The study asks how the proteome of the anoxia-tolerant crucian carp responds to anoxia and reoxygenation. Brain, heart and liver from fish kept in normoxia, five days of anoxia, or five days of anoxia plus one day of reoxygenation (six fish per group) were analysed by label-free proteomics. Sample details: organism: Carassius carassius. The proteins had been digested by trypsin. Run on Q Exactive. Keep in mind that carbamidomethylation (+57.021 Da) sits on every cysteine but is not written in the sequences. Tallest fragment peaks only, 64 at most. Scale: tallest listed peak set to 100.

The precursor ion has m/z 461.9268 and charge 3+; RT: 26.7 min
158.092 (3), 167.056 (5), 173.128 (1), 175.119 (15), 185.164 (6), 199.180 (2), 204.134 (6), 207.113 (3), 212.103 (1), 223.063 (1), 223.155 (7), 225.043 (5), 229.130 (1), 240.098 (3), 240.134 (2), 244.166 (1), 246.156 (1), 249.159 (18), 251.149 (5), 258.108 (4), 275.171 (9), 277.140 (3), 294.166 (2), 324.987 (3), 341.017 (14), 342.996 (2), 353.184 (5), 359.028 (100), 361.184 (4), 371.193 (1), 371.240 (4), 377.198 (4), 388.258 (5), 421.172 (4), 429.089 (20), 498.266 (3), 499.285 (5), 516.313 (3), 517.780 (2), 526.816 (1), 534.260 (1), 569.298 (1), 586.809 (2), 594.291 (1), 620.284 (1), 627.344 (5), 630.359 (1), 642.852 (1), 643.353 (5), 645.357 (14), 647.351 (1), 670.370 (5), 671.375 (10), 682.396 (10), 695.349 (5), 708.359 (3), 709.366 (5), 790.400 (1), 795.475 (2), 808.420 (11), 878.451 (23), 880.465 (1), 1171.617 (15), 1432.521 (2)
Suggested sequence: VLHRPSGFIMAR [99%]
PTMs: none
Theoretical neutral mass: 1382.7605 Da
Precursor mass error: -1.4 ppm
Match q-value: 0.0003
Observed mass: 1382.759 Da
Annotated peaks: y1-NH3 158.09; y1 175.12; a2 185.16; y2-NH3 229.13; y2 246.16; y3 377.20; y9++ 517.78; y11++ 642.85; y8 878.45; y10 1171.62